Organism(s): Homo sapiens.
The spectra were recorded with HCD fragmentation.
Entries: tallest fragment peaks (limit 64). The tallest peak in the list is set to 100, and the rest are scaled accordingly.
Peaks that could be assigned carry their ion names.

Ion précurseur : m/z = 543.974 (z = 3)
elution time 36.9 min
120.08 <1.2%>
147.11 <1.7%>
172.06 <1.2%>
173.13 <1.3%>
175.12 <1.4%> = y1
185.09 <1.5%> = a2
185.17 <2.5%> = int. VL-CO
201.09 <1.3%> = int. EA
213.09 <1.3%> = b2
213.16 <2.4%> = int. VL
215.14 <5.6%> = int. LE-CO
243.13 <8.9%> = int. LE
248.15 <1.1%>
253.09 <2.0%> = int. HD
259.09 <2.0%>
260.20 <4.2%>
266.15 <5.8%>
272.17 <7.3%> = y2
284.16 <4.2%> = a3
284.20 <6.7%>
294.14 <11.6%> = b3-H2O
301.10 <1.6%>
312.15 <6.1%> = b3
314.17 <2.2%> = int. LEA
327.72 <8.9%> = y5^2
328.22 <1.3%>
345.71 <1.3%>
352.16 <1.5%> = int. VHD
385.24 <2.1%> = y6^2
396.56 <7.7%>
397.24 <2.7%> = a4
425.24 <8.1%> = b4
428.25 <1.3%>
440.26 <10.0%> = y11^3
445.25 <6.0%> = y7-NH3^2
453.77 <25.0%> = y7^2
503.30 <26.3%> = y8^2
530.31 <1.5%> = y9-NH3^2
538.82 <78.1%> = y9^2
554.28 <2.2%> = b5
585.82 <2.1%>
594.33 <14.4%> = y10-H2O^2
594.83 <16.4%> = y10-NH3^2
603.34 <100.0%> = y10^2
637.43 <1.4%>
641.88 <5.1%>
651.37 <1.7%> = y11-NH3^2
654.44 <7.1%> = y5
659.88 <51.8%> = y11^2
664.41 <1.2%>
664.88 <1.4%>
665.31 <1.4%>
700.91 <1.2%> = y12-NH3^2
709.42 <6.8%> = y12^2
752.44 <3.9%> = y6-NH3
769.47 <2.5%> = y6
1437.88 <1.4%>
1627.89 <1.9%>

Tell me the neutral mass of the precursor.
The m/z less the proton mass (1.00728), all multiplied by 3, is 1628.900 Da.

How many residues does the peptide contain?
A total of 14 residues.

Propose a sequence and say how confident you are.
{"(-17.03)-QTVLEAVHDLLRPR": 0.99}